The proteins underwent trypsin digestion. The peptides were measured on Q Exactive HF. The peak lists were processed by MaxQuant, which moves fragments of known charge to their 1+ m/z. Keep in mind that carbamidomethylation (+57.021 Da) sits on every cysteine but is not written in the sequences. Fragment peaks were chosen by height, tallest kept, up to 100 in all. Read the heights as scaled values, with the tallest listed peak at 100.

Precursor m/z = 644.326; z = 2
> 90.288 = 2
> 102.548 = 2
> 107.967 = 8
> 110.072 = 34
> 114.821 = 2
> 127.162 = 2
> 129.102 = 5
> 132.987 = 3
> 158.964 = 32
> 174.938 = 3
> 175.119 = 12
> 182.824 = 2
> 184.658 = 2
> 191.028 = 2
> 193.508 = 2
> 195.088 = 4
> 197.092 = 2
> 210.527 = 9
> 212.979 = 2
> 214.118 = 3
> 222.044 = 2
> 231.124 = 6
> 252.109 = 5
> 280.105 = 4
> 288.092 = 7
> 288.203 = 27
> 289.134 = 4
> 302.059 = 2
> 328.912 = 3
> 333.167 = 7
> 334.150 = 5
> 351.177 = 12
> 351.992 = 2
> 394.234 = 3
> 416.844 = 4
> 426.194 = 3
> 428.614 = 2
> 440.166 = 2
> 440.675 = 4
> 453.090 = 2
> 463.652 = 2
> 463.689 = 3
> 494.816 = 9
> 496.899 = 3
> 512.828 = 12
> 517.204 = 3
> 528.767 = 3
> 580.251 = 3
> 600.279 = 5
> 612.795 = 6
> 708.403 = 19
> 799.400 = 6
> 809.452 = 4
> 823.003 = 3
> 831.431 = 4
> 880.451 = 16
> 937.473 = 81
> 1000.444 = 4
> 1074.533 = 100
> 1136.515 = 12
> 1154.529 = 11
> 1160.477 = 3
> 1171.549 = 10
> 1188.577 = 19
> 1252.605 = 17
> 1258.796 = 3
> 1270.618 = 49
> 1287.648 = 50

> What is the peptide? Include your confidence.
{"VNHGGDYKEIR": 0.99}

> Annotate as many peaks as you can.
175.12 = y1, 288.20 = y2, 708.40 = y5, 880.45 = y7, 937.47 = y8, 1074.53 = y9, 1188.58 = y10, 214.12 = b2, 351.18 = b3, 580.25 = b6, 1000.44 = b9, 528.77 = y9-H2O++, 1171.55 = y10-NH3, 197.09 = b2-NH3, 333.17 = b3-H2O, 334.15 = b3-NH3, 1287.65 = parent, 195.09 = int HG, 252.11 = int NH, 110.07 = imm(H)

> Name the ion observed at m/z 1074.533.
The ion y9 accounts for m/z 1074.533: the last 9 residues (HGGDYKEIR), charge 1+.

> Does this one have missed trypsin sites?
1, located after K8.

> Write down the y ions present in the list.
y1, y2, y5, y7, y8, y9 and y10.

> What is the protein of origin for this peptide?
Putative adhesin (NCAV_1344, A0A2K5AS86), residues 969 to 979.